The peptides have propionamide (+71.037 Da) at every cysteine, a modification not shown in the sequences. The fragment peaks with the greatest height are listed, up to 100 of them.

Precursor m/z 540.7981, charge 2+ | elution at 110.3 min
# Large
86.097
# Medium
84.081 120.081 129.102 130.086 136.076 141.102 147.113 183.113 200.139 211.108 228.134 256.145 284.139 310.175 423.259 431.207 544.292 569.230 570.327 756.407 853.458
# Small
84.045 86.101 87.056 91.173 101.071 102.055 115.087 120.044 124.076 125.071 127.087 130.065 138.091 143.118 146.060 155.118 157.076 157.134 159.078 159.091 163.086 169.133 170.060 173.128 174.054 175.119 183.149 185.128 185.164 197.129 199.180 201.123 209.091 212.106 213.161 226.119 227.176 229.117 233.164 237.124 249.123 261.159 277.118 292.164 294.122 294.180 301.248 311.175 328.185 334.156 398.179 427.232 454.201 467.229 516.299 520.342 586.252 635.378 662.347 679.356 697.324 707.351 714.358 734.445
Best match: INPWFLYK - 0.99
Molecular formula: C56H77N11O11
Backbone bonds with an ion: 6 of 7
Observed mass: 1079.582 Da
Residues whose order the peaks leave open: I1-N2
Peak identities:
y1	147.113
y2	310.175
y3	423.259
y4	570.327
y5	756.407
y6	853.458
y6(2+)	427.232
b2	228.134
y1-18	129.102
y1-17	130.086
y2-18	292.164
b2-17	211.108
a2	200.139
internal-FL-28	233.164
internal-PW-28	256.145
internal-FL	261.159
internal-PW	284.139
internal-WF	334.156
internal-NPW	398.179
internal-PWF	431.207
internal-PWFL	544.292
internal-PWFLY	707.351
imm. K-17	84.081
imm. L/I	86.097
imm. N	87.056
imm. F	120.081
imm. Y	136.076
imm. W	159.091

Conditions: Proteolysis: trypsin. How were the ions fragmented? By HCD.